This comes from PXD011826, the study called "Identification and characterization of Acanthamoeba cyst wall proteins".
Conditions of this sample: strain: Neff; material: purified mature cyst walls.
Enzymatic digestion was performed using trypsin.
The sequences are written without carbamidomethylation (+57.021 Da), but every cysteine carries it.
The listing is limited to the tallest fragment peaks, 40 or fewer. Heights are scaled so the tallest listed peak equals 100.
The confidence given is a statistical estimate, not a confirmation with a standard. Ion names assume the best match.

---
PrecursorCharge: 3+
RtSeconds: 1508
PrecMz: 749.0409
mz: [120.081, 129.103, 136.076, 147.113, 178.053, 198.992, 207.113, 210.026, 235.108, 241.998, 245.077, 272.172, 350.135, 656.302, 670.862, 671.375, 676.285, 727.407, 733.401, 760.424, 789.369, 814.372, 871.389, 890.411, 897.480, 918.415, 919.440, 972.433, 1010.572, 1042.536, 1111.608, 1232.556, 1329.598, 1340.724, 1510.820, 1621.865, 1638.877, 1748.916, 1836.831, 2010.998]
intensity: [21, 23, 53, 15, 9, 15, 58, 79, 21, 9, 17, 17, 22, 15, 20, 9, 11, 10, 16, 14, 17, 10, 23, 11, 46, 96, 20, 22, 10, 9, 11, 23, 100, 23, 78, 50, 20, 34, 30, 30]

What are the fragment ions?
y1-H2O 129.103; Y immonium 136.076; y1 147.113; a2 207.113; b2 235.108; internal DE 245.077; b3 350.135; y12^2 670.862; y6-H2O 671.375; y13^2 727.407; y7 760.424; y8 897.480; y9 1010.572; y10 1111.608; y12 1340.724; y14 1510.820; y15-NH3 1621.865; y15 1638.877; y16-H2O 1748.916; y18 2010.998

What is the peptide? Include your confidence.
* AYDEQQGITQTIHAQTEALK | very high

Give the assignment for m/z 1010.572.
The peak at m/z 1010.572 belongs to y9, i.e. the last 9 residues (IHAQTEALK), charge 1+.